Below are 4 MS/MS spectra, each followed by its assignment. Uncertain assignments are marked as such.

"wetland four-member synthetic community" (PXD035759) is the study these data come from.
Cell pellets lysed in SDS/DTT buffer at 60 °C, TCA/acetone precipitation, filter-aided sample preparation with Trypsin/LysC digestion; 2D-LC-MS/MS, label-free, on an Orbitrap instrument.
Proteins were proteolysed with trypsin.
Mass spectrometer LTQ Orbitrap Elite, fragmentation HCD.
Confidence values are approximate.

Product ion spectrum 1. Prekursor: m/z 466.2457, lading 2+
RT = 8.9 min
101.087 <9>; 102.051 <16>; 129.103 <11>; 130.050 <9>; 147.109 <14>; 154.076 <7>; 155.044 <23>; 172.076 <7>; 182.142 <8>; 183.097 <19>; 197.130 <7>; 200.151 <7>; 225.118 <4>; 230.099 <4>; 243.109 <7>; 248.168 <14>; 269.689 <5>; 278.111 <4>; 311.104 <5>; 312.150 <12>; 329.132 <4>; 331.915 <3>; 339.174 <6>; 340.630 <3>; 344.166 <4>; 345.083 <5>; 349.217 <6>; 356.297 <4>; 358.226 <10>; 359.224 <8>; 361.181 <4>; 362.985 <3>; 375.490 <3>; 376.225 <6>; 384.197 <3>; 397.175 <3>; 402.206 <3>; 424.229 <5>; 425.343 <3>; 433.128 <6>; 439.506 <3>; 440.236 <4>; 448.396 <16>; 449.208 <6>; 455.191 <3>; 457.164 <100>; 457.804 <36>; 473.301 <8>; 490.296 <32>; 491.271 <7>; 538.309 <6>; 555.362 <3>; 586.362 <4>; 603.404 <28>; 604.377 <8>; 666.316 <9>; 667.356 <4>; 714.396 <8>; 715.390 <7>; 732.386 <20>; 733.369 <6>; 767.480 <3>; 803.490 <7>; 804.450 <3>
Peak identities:
- 129.103: y1-H2O
- 147.109: y1
- 248.168: y2
- 376.225: y3
- 402.206: y7++
- 424.229: b4-H2O
- 666.316: b6-H2O
- 714.396: y6-H2O
- 715.390: y6-NH3
- 732.386: y6
Best candidate: QAELNQTK - 90%
Molecular formula: C38H66N12O15 | Theoretical neutral mass: 930.4771 Da

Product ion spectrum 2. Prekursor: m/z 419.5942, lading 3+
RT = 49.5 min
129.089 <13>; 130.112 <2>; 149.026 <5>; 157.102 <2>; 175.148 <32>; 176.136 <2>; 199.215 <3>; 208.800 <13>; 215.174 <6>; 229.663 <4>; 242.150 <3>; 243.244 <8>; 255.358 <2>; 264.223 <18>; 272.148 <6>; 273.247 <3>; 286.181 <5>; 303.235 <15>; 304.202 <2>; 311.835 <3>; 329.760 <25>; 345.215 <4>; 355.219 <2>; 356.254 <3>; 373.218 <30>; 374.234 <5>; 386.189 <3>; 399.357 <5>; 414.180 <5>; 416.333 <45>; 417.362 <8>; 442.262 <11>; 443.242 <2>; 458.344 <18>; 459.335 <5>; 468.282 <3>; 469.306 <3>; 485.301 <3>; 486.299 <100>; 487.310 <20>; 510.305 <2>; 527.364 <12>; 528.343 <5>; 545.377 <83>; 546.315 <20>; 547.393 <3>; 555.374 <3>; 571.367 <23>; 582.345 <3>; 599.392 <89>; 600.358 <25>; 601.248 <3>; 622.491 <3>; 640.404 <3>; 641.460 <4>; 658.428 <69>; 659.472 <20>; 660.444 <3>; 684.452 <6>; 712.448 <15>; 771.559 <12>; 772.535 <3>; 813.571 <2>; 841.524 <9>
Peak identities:
- 229.663: y4++
- 286.181: b5++
- 485.301: b9++
- 571.367: b5
Best candidate: NLKSKDLLGLR - 70%

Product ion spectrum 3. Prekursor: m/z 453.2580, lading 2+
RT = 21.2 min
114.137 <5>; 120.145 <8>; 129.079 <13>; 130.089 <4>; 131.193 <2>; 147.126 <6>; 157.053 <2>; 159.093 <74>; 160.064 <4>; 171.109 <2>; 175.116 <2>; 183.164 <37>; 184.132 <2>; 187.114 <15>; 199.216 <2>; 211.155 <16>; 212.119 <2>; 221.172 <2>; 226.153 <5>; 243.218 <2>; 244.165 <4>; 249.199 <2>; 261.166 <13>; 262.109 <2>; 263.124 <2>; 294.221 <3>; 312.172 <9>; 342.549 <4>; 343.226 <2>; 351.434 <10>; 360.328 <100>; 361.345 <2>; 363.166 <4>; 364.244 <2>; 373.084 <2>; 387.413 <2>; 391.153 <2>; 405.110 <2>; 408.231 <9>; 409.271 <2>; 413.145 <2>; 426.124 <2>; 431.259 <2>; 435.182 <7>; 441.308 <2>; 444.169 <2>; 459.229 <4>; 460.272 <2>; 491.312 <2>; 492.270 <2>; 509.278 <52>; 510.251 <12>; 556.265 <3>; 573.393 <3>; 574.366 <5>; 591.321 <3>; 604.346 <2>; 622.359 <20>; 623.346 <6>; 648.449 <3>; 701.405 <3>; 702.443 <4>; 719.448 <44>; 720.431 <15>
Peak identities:
- 130.089: y1-NH3
- 187.114: b2
- 261.166: y2
- 408.231: y3
- 492.270: y4-NH3
- 509.278: y4
- 604.346: y5-H2O
- 622.359: y5
- 701.405: y6-H2O
- 719.448: y6
Best candidate: SVPITFNK - 95%
Molecular formula: C42H68N10O12 | Theoretical neutral mass: 904.5018 Da

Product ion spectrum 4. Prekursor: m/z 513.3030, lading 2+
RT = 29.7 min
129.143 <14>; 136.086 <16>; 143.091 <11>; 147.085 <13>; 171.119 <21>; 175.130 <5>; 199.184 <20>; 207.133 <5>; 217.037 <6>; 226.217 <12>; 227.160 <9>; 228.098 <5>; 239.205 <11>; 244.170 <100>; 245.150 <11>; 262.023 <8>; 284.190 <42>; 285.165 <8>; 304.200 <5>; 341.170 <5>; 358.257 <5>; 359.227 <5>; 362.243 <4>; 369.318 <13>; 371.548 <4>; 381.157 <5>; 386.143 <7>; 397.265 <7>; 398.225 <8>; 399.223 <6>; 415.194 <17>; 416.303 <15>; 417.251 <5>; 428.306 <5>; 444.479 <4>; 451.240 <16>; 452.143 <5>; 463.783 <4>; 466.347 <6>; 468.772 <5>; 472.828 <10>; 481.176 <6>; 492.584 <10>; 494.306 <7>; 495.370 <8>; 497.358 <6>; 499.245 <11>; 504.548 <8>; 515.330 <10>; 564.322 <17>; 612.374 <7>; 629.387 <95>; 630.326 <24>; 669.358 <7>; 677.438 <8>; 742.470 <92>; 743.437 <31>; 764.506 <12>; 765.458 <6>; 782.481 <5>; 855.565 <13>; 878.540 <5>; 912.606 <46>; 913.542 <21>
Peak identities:
- 171.119: b2
- 284.190: b3
- 399.223: b4
- 417.251: y3
Best candidate: LGIDPLELR - 65%